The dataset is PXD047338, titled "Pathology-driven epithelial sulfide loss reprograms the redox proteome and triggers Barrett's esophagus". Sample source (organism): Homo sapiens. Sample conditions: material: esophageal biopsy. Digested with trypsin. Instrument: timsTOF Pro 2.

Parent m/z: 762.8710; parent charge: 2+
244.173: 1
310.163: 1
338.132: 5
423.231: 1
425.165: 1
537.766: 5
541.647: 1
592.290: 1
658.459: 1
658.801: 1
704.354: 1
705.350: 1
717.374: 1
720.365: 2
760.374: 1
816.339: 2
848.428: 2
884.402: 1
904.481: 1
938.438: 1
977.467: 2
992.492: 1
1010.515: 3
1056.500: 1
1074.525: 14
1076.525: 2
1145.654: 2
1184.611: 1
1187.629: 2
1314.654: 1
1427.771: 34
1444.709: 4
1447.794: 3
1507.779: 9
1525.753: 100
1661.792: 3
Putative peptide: (pyro)-QPELPEQQM(ox)GQLK - fairly confident, 90%
Mods: cyclisation to pyroglutamate on the N-terminus and oxidation on M9; Calculated mass: 1523.7290 Da; Precursor error: -1.0 ppm; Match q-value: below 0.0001; Protein match: Involucrin (IVL, P07476); Residues: 302-314; Protein's organism: Homo sapiens; Measured neutral mass: 1523.727 Da; Residues whose order the peaks leave open: Q1-E3, Q8-K13
Ion assignments:
  720.365 y6
  848.428 y7
  977.467 y8
  1074.525 y9
  537.766 y9++
  1187.629 y10
  338.132 b3
  1056.500 y9-H2O